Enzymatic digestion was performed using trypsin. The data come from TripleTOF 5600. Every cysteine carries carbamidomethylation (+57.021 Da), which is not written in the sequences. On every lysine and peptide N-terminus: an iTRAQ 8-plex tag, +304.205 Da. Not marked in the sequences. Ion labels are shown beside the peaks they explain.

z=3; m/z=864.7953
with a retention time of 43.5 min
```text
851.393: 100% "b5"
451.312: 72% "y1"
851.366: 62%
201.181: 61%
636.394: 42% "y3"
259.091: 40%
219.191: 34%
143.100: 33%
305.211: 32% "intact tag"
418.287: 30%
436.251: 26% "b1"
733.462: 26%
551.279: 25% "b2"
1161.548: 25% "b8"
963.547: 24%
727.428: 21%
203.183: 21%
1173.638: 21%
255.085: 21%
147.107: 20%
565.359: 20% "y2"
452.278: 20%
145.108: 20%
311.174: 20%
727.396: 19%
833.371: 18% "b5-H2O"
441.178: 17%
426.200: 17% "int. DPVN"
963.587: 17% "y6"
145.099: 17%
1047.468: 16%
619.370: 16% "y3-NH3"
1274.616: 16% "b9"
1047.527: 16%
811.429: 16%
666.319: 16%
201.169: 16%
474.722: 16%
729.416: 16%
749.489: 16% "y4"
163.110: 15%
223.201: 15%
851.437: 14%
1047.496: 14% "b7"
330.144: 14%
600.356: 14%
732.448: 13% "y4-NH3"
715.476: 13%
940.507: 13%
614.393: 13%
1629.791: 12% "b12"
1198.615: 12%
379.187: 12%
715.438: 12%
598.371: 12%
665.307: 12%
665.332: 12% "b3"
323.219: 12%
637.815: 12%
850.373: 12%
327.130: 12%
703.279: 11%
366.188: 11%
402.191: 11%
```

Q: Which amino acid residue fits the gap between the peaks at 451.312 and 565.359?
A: They sit 114.047 apart, and that matches asparagine (N) (residue mass 114.043).

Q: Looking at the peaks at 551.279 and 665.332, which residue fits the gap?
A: The step is 114.053; asparagine (N) has residue mass 114.043 and matches it.

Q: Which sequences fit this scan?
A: MDNADPVNLQNLVDIANK (very high, 99%)

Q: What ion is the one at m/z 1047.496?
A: The identity of the m/z 1047.496 peak is b7: the first 7 residues (MDNADPV), charge 1+.

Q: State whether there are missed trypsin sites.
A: Count: 0.

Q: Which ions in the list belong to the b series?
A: b1, b2, b3, b5, b7, b8, b9 and b12.